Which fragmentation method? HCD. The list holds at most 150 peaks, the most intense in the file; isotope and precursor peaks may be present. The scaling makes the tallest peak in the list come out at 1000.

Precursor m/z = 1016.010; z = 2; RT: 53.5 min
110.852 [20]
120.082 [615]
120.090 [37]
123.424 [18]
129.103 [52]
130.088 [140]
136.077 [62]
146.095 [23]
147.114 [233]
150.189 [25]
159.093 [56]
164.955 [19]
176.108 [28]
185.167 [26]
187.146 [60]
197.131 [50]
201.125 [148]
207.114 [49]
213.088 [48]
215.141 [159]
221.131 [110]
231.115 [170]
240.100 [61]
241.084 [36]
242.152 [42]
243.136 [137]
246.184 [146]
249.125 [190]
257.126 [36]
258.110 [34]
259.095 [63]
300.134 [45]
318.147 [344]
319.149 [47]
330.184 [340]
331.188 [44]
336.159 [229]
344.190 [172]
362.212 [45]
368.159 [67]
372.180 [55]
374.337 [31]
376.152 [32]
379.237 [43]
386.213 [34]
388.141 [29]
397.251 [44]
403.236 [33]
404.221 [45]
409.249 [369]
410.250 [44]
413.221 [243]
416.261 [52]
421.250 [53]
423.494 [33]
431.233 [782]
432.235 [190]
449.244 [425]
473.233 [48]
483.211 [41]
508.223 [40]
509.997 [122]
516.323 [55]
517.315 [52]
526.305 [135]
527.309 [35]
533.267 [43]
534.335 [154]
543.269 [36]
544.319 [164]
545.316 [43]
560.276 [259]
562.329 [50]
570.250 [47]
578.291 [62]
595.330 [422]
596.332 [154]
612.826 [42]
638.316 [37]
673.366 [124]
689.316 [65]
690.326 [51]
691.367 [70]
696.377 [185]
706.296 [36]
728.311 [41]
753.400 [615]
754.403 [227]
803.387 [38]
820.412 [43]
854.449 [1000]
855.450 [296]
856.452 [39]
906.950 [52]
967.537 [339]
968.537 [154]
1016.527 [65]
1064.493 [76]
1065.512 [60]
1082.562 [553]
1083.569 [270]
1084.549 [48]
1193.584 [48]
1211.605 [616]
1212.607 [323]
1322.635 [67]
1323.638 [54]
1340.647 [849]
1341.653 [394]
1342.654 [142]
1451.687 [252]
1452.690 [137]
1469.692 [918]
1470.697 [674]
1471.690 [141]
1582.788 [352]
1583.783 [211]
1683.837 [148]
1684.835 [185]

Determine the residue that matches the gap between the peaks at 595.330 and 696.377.
Measured gap 101.047 versus residue mass 101.048: a match to threonine (T).

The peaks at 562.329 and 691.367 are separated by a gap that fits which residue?
The step is 129.038; glutamate (E) has residue mass 129.043 and matches it.

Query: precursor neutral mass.
The expression (m/z − 1.00728) × 2 evaluates to 2030.005 Da.

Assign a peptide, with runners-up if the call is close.
LSFTLEEEDITGTWYVK (almost certain)

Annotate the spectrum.
y7 at 854.449 | y12 at 1469.692 | y11 at 1340.647 | b4-H2O at 431.233 | y12 M+1 at 1470.697 | y10 at 1211.605 | imm F at 120.082 | y6 at 753.400 | y9 at 1082.562 | b4 at 449.244 | y4 at 595.330 | y11 M+1 at 1341.653 | y3 at 409.249 | y13 at 1582.788 | internal SFT-H2O at 318.147 | b3-H2O at 330.184 | y8 at 967.537 | y10 M+1 at 1212.607 | y7 M+1 at 855.450 | y9 M+1 at 1083.569 | y12-H2O at 1451.687 | y1 at 147.114 | internal SFT at 336.159 | y6 M+1 at 754.403 | y13 M+1 at 1583.783 | internal FT at 249.125 | b4-H2O M+1 at 432.235 | y14 M+1 at 1684.835 | y5 at 696.377 | internal FT-H2O at 231.115 | b5-H2O at 544.319 | internal TL at 215.141 | y8 M+1 at 968.537 | y4 M+1 at 596.332 | a5 at 534.335 | b2 at 201.125 | y14 at 1683.837 | y2 at 246.184 | y11 M+2 at 1342.654 | y12 M+2 at 1471.690 | y1-NH3 at 130.088 | y12-H2O M+1 at 1452.690 | internal LE at 243.136 | b6-H2O at 673.366 | internal FT-CO at 221.131 | b9 at 1064.493 | b6 at 691.367 | y11-H2O at 1322.635 | internal EE at 259.095 | imm Y at 136.077 | internal TL-CO at 187.146 | imm W at 159.093 | internal LEE at 372.180 | y11-H2O M+1 at 1323.638 | a4 at 421.250 | y15-H2O^2 at 906.950 | y1-H2O at 129.103 | b5 at 562.329 | internal TL-H2O at 197.131 | y10-H2O at 1193.584 | internal SFT-H2O M+1 at 319.149 | internal FTL at 362.212 | b3-H2O M+1 at 331.188 | y3 M+1 at 410.250 | y9-NH3^2 at 533.267 | b7 at 820.412 | internal GTWY at 508.223 | y7 M+2 at 856.452 | internal EE-H2O at 241.084 | internal EEE at 388.141